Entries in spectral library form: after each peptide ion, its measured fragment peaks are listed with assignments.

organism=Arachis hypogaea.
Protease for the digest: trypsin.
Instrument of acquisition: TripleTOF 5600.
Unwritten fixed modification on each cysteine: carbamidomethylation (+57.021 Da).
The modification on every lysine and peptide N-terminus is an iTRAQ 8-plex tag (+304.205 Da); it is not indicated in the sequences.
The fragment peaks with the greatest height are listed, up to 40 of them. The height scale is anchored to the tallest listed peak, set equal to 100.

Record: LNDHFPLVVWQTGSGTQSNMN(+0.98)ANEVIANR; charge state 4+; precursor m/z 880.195
```
110.071, 35 = imm(H)
159.096, 33
175.118, 31 = y1
201.184, 55
211.146, 38 = PL internal
219.186, 30
219.197, 42
310.214, 39 = PLV internal
360.202, 84 = y3
434.252, 40
451.309, 54
451.323, 63
466.247, 47 = b5 2+
473.287, 72 = y4
571.314, 48 = b7 2+
572.359, 46 = y5
647.362, 55 = b3
670.379, 37 = b9 2+
701.394, 30 = y6
756.428, 31 = a4
784.420, 64 = b4
784.438, 43
784.440, 60
815.443, 58 = y7
827.448, 38 = b11 2+
886.450, 29
886.471, 36 = y8
886.505, 40
928.455, 33
931.497, 64 = b5
984.481, 29 = y9-NH3
1001.467, 62
1001.512, 100 = y9
1028.547, 30 = b6
1132.574, 29
1141.660, 37
1240.673, 30
1240.703, 85 = b8
1246.589, 30 = y11
1339.815, 28
```
Confidence: probable, 90%